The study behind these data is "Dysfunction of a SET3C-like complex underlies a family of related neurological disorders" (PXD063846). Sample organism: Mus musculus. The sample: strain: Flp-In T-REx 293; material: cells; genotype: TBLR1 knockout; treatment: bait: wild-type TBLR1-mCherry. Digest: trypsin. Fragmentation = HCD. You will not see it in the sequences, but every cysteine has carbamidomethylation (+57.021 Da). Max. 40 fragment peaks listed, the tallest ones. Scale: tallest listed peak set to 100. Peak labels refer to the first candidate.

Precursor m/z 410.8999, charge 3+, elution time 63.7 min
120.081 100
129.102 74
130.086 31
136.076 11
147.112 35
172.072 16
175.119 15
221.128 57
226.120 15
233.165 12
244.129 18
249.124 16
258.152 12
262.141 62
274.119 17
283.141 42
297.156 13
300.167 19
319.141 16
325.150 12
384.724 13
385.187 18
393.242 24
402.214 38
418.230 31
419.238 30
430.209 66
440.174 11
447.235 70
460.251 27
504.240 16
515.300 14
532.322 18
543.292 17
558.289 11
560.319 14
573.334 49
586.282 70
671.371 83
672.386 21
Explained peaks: {"120.08": "imm. F", "129.10": "y1-H2O", "130.09": "y1-NH3", "147.11": "y1", "172.07": "internal GN", "244.13": "y2-H2O", "262.14": "y2", "283.14": "b3-NH3", "297.16": "internal S[Dehydrated]AGV", "300.17": "b3", "319.14": "internal GNF", "418.23": "y4", "419.24": "a4", "430.21": "b4-NH3", "447.24": "b4", "532.32": "a5", "543.29": "b5-NH3", "558.29": "y6", "560.32": "b5", "671.37": "y7"}
Sequences that fit:
* KGNFILS[Dehydrated]AGVDK (prob. 0.85)
Formula: C56H91N15O16; Theoretical neutral mass: 1229.6768 Da; Error: +0.9 ppm; Bond coverage: 7 of 11; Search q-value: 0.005; Order not fixed by the main ion series: K1-N3, S7-A8, G9-V10